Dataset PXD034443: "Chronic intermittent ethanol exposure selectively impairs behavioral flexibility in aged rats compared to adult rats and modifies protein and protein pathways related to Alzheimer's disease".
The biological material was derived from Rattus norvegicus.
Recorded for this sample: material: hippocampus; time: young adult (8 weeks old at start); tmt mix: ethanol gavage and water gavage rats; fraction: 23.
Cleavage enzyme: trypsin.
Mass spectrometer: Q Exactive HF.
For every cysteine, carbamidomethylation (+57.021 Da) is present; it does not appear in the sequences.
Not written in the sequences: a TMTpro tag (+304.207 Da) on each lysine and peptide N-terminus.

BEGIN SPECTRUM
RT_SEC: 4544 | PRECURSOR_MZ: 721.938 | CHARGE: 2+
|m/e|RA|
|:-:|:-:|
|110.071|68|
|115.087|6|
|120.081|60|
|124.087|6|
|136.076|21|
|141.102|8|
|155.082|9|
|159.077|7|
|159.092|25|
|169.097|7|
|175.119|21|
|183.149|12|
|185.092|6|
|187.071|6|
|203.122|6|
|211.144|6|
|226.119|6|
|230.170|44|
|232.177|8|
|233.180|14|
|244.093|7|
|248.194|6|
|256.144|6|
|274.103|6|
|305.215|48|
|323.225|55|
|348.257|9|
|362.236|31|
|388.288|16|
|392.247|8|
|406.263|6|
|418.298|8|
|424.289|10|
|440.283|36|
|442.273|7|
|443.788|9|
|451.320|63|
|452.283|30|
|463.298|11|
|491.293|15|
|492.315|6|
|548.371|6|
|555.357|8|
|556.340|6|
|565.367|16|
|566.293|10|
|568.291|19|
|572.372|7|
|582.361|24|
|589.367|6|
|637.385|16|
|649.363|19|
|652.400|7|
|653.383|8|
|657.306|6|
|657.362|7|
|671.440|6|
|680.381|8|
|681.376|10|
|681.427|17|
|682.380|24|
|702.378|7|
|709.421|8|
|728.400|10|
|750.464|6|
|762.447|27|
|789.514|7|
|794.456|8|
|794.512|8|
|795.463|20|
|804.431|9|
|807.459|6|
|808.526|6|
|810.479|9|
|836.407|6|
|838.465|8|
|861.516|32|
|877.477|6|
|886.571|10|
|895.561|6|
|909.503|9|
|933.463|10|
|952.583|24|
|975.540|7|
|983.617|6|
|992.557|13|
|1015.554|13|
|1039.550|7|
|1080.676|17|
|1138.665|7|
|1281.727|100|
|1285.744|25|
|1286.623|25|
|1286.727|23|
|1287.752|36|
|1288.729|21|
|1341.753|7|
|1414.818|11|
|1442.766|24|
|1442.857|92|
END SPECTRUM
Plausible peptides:
1. WGTLVMK, probability 99%
Modified residues: only the fixed ones
Molecular formula: C55[13C]14H113N11[15N]4O15S
Matched intensity: 20%
Cleavages seen: 6 of 6
Precursor neutral mass: 1441.861 Da
Residues the ladder does not order: none
Fragment ions: 451.320 -> y1, 582.361 -> y2, 681.427 -> y3, 794.512 -> y4, 895.561 -> y5, 952.583 -> y6, 491.293 -> b1, 649.363 -> b3, 762.447 -> b4, 861.516 -> b5, 992.557 -> b6, 463.298 -> a1, 159.092 -> W immonium, 305.215 -> intact tag